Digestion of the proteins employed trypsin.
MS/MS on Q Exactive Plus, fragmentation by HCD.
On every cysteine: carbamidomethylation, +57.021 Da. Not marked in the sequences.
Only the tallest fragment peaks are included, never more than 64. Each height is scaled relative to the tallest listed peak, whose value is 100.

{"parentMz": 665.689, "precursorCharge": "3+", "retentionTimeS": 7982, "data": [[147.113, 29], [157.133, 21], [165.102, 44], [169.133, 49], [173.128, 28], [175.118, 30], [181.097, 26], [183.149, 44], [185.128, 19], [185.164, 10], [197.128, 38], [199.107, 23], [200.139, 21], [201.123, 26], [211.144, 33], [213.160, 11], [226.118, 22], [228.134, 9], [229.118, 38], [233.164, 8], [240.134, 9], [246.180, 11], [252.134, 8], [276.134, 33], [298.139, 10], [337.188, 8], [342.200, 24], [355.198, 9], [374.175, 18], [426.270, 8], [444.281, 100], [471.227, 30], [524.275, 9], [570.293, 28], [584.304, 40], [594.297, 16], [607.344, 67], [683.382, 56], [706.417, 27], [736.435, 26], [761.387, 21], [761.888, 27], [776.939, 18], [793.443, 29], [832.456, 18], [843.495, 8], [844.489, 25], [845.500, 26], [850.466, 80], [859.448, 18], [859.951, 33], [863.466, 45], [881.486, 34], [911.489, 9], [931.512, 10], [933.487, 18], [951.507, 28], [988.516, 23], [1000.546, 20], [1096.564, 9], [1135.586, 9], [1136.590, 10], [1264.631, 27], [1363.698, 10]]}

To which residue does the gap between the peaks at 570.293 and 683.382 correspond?
Measured gap 113.089 versus residue mass 113.084: a match to leucine or isoleucine (L/I).

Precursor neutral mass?
That works out to 1994.045 Da: (m/z − 1.00728) × 3.

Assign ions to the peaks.
mz,ion
147.113,y1 +K
246.180,y2 +V
444.281,y4 +PT
607.344,y5 +Y
706.417,y6 +V
793.443,y7 +S
850.466,y8 +G
951.507,y9 +T
197.128,b2 +VP
570.293,b5 +LME
683.382,b6 +L
881.486,b8 +PT
426.270,y4-H2O
832.456,y8-H2O
1096.564,y10-H2O
863.466,b8-H2O
169.133,a2
173.128,TV-CO internal
181.097,PT-H2O internal
183.149,PL-CO internal
199.107,PT internal
201.123,TV internal
211.144,PL internal
374.175,LME internal
471.227,PLME internal

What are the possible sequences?
VPLMELPTYTGSVYPTVK (prob. 99%)

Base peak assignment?
At m/z 444.281 the ion is y4, which denotes the last 4 residues (PTVK), charge 1+.

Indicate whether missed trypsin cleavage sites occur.
It has none.